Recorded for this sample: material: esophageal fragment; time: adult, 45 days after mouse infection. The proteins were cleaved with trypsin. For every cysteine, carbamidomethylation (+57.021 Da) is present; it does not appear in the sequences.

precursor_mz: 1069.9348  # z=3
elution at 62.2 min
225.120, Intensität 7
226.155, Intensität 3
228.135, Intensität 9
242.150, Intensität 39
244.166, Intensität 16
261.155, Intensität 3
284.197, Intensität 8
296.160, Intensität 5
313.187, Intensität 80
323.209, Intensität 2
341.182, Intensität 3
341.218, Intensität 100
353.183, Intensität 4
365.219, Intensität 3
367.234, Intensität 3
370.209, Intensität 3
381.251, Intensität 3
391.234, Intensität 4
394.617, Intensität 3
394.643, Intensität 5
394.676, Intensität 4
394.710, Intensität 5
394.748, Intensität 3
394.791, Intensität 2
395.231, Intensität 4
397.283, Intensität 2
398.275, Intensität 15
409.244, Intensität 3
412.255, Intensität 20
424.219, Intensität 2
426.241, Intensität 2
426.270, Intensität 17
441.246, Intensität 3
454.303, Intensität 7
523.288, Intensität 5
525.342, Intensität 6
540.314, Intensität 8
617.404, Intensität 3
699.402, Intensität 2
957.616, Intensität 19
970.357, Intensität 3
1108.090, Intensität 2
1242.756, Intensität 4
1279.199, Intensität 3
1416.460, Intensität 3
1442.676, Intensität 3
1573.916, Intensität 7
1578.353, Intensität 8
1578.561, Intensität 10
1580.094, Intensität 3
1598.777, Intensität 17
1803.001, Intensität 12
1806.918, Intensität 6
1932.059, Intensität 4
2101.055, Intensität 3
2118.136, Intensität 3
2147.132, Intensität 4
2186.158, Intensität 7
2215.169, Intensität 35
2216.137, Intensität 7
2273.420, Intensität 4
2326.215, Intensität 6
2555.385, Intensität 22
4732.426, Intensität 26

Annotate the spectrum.
244.166 → y2+ +PK
341.218 → y3+ +P
454.303 → y4+ +L
284.197 → y5++ +I
957.616 → y9+
1242.756 → y11+ +ER
1573.916 → y14+ +TMV
1803.001 → y16+ +TQ
1932.059 → y17+ +E
2147.132 → y19+ +NT
2555.385 → y23+
242.150 → b2+ +LQ
313.187 → b3+ +A
426.270 → b4+ +I
525.342 → b5+ +V
226.155 → y2-H2O+
323.209 → y3-H2O+
225.120 → b2-NH3+
296.160 → b3-NH3+
409.244 → b4-NH3+
398.275 → a4+
228.135 → int(VQ)
391.234 → int(PPPV)
412.255 → int(QAIV)
424.219 → int(QPPT)
523.288 → int(PPTIN)
617.404 → int(PPPVIL)

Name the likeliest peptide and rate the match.
LQAIVQPPTINTETQTMVERPPPVILPPK
Confidence in the match: 99%